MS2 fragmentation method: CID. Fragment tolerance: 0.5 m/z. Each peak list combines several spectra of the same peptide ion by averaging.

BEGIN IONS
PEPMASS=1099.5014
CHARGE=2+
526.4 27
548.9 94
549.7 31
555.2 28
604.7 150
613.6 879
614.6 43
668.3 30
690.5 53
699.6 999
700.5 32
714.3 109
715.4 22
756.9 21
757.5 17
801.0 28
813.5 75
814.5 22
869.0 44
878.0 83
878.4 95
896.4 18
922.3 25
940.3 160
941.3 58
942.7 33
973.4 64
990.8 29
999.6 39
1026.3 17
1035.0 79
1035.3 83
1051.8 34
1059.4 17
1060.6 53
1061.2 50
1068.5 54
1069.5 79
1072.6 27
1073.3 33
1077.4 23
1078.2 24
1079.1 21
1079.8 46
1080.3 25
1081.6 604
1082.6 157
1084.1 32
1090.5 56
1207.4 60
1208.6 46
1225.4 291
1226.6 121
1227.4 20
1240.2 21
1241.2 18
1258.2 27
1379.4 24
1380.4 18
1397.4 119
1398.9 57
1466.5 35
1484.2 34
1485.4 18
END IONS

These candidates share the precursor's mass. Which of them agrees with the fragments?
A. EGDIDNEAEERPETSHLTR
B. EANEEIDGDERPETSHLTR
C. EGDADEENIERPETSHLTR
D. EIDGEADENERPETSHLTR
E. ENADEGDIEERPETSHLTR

Option B: EANEEIDGDERPETSHLTR. Matched fragment ions of the b and y series: 10 for A, 18 for B, 10 for C, 10 for D and 11 for E.

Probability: 0.99
Assigned peaks: y9++ = 548.9, b5-H2O+ = 555.2, y10-H2O++ or y10-NH3++ = 604.7, y10++ = 613.6, b6-H2O+ = 668.3, y12++ = 699.6, y6+ = 714.3, y6+ 13C = 715.4, y13++ = 756.9, y15++ = 878.4, y8-H2O+ = 922.3, y8+ = 940.3, y8+ 13C = 941.3, b9+ = 973.4, y18++ = 1035.3, precursor-H2O++ = 1090.5, y10+ = 1225.4, y10+ 13C = 1226.6, y12+ = 1397.4, b13-H2O+ = 1466.5